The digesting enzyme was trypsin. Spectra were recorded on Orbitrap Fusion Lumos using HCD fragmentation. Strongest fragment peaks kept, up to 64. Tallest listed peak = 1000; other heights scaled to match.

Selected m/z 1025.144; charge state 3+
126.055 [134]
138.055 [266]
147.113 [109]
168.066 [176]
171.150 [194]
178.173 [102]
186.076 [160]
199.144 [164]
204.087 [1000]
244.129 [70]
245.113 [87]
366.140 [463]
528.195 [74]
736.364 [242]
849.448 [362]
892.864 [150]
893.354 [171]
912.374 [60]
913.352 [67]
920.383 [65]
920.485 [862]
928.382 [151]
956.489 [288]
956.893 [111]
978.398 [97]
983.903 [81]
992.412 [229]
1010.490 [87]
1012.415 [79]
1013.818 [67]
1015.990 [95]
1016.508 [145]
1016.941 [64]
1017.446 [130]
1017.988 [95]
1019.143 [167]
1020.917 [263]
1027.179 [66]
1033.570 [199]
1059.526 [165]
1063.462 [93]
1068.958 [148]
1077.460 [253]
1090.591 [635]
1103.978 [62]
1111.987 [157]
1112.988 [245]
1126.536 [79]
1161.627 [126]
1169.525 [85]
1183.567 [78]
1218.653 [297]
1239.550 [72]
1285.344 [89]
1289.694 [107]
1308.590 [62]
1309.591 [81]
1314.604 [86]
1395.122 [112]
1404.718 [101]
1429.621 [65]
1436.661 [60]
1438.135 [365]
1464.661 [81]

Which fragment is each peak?
y1 147.11 | y6 736.36 | y7 849.45 | y8 920.49 | y9 1033.57 | y10 1090.59 | y11 1161.63 | y12 1218.65 | y13 1289.69 | y14 1404.72 | y22++ 1126.54 | y23++ 1183.57 | y25++ 1314.60 | y27++ 1438.14 | b2 199.14 | b16++ 892.86 | b17++ 928.38 | b18++ 956.89 | b19++ 992.41 | b20++ 1020.92 | b21++ 1077.46 | b22++ 1112.99 | b23++ 1169.53 | y27-NH3++ 1429.62 | b19-NH3++ 983.90 | b20-NH3++ 1012.42 | b21-NH3++ 1068.96 | b22-H2O++ 1103.98 | a2 171.15 | prec-H2O+++ 1019.14

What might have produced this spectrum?
1) VVSC[Carbamidomethyl]DFNSNSHSSTFDAGAGIALNDNFVK (secure, 99%)

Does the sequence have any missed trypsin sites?
No.